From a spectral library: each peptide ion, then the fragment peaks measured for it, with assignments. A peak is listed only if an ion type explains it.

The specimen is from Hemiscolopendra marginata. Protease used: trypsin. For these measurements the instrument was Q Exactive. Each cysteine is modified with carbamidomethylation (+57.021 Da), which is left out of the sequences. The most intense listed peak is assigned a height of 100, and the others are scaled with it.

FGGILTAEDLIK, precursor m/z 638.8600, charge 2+
> 120.081,100 Imm-F
> 129.102,22 y1-H2O
> 130.086,5 y1-NH3
> 147.112,12 y1
> 177.102,10 a2
> 201.086,3 AE internal
> 205.097,36 b2
> 228.133,11 GGI internal
> 245.075,3 ED internal
> 260.196,6 y2
> 262.118,73 b3
> 316.113,4 AED internal
> 347.206,45 a4
> 373.280,3 y3
> 375.201,5 b4
> 429.196,4 AEDL internal
> 488.308,5 y4
> 617.349,5 y5
> 688.387,11 y6
> 789.435,26 y7
> 902.519,28 y8
> 1129.642,3 y11
Match confidence: 99%